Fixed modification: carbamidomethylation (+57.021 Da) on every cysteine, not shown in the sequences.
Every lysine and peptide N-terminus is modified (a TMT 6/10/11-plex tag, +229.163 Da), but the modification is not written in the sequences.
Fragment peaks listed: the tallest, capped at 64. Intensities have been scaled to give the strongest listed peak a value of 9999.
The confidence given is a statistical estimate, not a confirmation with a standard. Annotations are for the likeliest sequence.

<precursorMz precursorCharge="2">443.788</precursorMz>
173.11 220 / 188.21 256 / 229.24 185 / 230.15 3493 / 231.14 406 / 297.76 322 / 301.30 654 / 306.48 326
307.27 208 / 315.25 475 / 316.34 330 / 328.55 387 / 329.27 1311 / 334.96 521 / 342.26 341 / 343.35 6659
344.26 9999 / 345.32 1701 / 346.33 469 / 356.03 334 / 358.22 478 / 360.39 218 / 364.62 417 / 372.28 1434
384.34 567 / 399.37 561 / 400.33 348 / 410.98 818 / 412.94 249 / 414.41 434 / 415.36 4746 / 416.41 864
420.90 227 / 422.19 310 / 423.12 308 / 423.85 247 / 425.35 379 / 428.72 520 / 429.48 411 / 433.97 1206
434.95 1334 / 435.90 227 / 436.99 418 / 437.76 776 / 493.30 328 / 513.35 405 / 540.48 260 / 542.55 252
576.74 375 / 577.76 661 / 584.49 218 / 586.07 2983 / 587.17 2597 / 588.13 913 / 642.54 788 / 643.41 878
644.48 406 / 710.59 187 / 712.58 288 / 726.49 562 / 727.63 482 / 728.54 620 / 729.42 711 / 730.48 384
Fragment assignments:
- y4++, 230.15
- b1, 301.30
- a2, 344.26
- b2, 372.28
- p-H2O++, 434.95
- b4, 542.55
- b6, 712.58
Candidates:
  AAGLLGR [0.90]
Elemental formula: C36[13C]4H72N11[15N]O10; Share of listed intensity explained: 29%; Bond coverage: 5 of 6; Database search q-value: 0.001; Stretches of unproven order: L5-G6

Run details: The origin of the sample is Synechococcus elongatus PCC 7942 = FACHB-805. Experimental condition: strain: PCC 7942; time: dusk; extract: insoluble pellet fraction. Protease for the digest: trypsin. The instrument was Orbitrap Fusion Lumos, and the fragmentation method was CID. Expect fragment mass errors of up to 0.5 m/z.